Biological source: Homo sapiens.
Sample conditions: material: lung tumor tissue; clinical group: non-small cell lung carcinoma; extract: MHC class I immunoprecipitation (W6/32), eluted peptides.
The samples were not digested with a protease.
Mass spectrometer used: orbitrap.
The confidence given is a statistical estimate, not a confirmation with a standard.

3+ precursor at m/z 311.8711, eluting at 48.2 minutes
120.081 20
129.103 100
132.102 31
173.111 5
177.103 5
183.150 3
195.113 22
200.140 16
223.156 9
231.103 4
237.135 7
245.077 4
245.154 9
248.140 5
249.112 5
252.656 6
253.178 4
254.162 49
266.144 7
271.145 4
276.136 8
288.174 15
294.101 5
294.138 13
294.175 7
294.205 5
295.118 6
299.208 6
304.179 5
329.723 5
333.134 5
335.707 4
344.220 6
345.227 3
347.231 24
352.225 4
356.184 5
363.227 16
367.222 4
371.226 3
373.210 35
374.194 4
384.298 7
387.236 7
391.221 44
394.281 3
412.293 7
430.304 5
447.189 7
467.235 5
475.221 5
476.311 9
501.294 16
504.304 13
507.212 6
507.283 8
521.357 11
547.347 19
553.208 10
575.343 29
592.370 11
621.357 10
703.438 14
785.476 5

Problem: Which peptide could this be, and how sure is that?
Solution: RPHLAKVL
How sure: confident, 99%
Runners-up: none

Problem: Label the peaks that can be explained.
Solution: y1 at 132.102, b2-NH3 at 237.135, b4 2+ at 252.656, b2 at 254.162, b5 2+ at 288.174, internal AKV at 299.208, b6 2+ at 352.225, a3 at 363.227, b3-H2O at 373.210, b3-NH3 at 374.194, b3 at 391.221, y4-H2O at 412.293, y4 at 430.304, a4 at 476.311, b4 at 504.304, a5 at 547.347, b5 at 575.343, b6 at 703.438, b7-NH3 at 785.476

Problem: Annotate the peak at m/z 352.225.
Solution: m/z 352.225 represents b6 2+, namely the first 6 residues (RPHLAK), charge 2+.

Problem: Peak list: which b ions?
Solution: b2, b3, b4, b5 and b6.

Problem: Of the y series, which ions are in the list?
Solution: y1 and y4.

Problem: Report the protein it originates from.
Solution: 28S rRNA (cytosine-C(5))-methyltransferase (NSUN5, Q96P11), residues 67 to 74.